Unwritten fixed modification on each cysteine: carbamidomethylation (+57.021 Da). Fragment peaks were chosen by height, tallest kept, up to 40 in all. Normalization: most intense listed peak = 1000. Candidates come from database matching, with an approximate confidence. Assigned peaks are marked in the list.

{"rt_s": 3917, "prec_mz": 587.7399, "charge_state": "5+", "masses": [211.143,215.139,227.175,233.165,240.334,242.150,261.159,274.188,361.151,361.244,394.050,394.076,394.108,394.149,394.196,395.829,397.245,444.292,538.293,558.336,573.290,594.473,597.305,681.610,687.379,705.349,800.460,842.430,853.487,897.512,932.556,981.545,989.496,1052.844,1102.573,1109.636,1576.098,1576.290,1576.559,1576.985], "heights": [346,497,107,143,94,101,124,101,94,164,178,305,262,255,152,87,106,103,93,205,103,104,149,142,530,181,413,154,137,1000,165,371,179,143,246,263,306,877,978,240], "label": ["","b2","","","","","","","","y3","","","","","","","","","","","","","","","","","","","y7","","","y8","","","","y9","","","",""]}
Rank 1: TIGQVCRIQFLLSPLVKQHNQLTIK
ID confidence: tentative, 60%

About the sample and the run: Source organism: Schistosoma mansoni. The peptides result from digestion with trypsin.